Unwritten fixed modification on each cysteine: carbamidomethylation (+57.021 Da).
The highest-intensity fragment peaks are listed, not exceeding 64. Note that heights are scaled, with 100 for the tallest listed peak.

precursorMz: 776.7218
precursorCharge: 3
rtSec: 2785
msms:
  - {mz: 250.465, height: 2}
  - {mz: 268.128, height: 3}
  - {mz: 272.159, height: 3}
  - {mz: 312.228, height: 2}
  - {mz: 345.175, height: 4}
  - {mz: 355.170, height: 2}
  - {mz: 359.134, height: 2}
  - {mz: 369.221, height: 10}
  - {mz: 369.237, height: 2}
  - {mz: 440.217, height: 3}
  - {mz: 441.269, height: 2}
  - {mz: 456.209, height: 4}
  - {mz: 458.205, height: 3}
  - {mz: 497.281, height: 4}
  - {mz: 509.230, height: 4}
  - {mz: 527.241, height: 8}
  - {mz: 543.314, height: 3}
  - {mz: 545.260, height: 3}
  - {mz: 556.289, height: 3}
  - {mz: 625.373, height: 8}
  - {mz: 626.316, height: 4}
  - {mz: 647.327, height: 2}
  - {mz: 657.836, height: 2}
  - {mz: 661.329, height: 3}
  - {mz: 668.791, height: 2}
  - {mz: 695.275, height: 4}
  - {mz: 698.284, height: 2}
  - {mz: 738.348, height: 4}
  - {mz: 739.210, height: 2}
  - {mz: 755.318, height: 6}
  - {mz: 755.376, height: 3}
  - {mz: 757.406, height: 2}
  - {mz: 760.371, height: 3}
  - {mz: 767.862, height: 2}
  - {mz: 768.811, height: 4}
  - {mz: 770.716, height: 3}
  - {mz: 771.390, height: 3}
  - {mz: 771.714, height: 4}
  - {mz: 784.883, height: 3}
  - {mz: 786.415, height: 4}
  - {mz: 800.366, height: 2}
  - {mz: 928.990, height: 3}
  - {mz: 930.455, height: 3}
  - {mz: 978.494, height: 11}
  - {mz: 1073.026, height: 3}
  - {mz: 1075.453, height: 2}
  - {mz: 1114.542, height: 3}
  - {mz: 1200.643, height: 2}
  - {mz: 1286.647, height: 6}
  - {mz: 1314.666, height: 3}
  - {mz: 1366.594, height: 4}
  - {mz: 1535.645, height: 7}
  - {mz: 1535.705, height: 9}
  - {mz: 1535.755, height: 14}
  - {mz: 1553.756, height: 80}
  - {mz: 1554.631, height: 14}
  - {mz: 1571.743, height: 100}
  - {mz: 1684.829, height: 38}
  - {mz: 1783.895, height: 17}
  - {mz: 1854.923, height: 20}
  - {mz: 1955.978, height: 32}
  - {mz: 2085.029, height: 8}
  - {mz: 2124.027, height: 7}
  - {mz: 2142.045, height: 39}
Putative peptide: SVGETAVLPCTVADSTDKQPPR (secure)
Chemical formula: C97H162N28O36S; Mass error: +0.4 ppm; Explained intensity: 59%; Backbone bonds with an ion: 12 of 21; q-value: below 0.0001; From protein: Ig-like domain-containing protein (A0A8C9YHN9); Residues: 126-147; Order taken from the database: S1-V2, P9-C10, T11-V12, A13-D17, P20-R22
Fragment matches: 272.16 TAV internal, 345.18 TDK internal, 369.22 y3, 456.21 b5-H2O, 458.21 PCTV internal, 497.28 y4, 527.24 b6-H2O, 545.26 b6, 625.37 y5, 626.32 b7-H2O, 657.84 y12++, 757.41 b8, 770.72 precursor-H2O+++, 978.49 y18++, 1114.54 y10, 1314.67 y12, 1571.74 y14, 1684.83 y15, 1783.90 y16, 1854.92 y17, 1955.98 y18, 2085.03 y19, 2124.03 y20-H2O, 2142.05 y20

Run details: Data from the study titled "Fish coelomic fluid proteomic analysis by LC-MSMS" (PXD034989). The enzyme used for digestion was trypsin. The instrument in this experiment was timsTOF Pro.